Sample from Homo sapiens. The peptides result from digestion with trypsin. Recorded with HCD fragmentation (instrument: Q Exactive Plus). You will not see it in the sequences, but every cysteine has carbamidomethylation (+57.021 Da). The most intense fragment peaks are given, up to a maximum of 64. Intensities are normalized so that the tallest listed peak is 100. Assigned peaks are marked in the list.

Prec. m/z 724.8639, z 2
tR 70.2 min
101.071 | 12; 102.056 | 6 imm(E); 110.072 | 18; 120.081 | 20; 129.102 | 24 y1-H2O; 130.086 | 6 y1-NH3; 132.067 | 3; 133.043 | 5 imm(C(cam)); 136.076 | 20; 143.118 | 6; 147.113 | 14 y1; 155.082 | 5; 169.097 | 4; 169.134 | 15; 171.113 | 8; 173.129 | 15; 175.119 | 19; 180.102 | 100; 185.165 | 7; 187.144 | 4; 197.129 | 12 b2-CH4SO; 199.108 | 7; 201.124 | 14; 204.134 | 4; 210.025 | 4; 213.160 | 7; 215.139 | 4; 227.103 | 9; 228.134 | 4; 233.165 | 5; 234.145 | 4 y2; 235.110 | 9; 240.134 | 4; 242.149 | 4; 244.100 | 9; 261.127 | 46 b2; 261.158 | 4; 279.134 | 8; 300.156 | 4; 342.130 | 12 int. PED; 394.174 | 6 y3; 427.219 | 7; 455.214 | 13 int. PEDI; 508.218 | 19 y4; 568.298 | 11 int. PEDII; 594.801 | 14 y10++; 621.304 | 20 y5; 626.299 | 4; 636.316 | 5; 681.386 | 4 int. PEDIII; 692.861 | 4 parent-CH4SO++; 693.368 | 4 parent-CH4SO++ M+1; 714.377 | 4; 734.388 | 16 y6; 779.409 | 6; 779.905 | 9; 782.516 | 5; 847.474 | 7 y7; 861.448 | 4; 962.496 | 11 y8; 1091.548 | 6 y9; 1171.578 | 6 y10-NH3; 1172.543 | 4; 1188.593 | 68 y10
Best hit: IM(ox)PEDIIINCSK (confident, 99%)
PTMs: oxidation on M2 | Theoretical neutral mass: 1447.7051 Da | Error: +5.6 ppm | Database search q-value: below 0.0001 | Observed mass: 1447.713 Da | Stretches of unproven order: I1-M2